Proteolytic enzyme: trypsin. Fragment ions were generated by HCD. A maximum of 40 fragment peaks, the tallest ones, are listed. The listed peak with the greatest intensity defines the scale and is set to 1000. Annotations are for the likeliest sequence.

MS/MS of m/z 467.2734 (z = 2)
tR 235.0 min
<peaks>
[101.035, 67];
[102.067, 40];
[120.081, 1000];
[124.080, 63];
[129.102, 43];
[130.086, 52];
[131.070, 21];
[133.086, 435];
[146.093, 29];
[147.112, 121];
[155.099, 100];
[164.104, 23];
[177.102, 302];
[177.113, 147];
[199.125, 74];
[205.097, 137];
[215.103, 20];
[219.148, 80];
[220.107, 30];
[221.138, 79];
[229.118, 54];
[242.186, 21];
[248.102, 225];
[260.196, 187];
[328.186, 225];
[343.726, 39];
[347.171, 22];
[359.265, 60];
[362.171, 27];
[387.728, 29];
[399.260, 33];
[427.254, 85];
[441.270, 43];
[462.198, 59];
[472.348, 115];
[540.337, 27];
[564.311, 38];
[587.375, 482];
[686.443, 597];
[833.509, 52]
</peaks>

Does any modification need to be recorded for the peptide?
Modified: yes (carbamylation on the N-terminus).

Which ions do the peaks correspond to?
b1 at 101.04 | imm F at 120.08 | y1-H2O at 129.10 | y1-NH3 at 130.09 | y1 at 147.11 | VD internal at 215.10 | a2 at 220.11 | DL internal at 229.12 | y2-H2O at 242.19 | b2 at 248.10 | y2 at 260.20 | VDL internal at 328.19 | y6²⁺ at 343.73 | b3 at 347.17 | y3 at 359.27 | FVD internal at 362.17 | VDLV internal at 427.25 | DLVI internal at 441.27 | b4 at 462.20 | y4 at 472.35 | y5 at 587.38 | y6 at 686.44 | y7 at 833.51

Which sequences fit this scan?
#1 (carb)-GFVDLVIK	very high, 99%

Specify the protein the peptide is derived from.
NADH-cytochrome b5 reductase 3 (CYB5R3, P00387), residues 104 to 111.

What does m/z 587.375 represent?
It is y5 at m/z 587.375: the last 5 residues (DLVIK), charge 1+.

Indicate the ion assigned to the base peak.
m/z 120.081 is due to imm F, that is, the immonium ion of phenylalanine.

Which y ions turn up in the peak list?
y1, y2, y3, y4, y5, y6 and y7.